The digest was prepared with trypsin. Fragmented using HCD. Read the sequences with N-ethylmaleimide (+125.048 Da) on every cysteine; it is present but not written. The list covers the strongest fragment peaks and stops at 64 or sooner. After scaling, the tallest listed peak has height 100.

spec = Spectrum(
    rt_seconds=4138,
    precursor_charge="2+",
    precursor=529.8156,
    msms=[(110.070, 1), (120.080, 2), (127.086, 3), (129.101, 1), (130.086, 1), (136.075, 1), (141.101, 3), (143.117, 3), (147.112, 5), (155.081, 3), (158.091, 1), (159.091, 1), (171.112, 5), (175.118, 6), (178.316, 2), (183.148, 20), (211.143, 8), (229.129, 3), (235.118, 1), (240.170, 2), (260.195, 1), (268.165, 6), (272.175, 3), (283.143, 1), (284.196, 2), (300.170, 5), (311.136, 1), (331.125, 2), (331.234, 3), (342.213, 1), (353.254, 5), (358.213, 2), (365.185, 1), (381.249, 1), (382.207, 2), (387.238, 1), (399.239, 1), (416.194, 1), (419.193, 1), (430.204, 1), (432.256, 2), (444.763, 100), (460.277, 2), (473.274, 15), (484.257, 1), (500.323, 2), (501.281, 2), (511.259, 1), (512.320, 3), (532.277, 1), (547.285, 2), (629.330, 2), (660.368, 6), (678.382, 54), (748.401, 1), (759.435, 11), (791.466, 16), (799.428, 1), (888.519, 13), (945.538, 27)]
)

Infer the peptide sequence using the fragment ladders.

With m/z 529.8156 and charge 2+, the precursor has a neutral mass of 1057.617 Da.

The y series goes from the C-terminus, and its starting value is water plus a proton (19.018):
y1 147.112: +128.094 = K
y2 260.195: +113.083 = L/I
y3 331.234: +71.039 = A
y4 460.277: +129.043 = E
y6 678.382: +218.105 = tentatively A + F, order unknown
y7 791.466: +113.084 = L/I
y8 888.519: +97.053 = P
y9 945.538: +57.019 = G
MH+ exceeds the last y ion by 113.09, corresponding to L/I

The b ions, taken from the N-terminus, build up from a proton (1.007):
b2 171.112: +170.105 = tentatively A + V, or G + L/I, order unknown
b3 268.165: +97.053 = P
b4 381.249: +113.084 = L/I
b ion 799.428: +418.179 = an unresolved gap
From the last b ion up to MH+ less water: 241.19 = tentatively K + L/I, order unknown

That gives LGPL(218.105 Da)EALK; these steps do not settle the rest. L = Leu or Ile.

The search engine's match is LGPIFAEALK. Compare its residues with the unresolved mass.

218.105 Da is FA, whose residues add up to 218.106.
The whole peptide comes to 1057.617 Da, against 1057.617 measured.

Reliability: 99%
What each peak is:
  147.112 y(1)
  260.195 y(2)
  331.234 y(3)
  460.277 y(4)
  678.382 y(6)
  791.466 y(7)
  888.519 y(8)
  444.763 y(8)++
  945.538 y(9)
  473.274 y(9)++
  171.112 b(2)
  268.165 b(3)
  381.249 b(4)
  799.428 b(8)
  129.101 y(1)-H2O
  130.086 y(1)-NH3
  660.368 y(6)-H2O
  143.117 a(2)
  240.170 a(3)
  353.254 a(4)
  127.086 internal GP-CO
  155.081 internal GP
  183.148 internal PI-CO
  211.143 internal PI
  358.213 internal PIF
  419.193 internal FAEA
  629.330 internal PIFAEA
  120.080 F immonium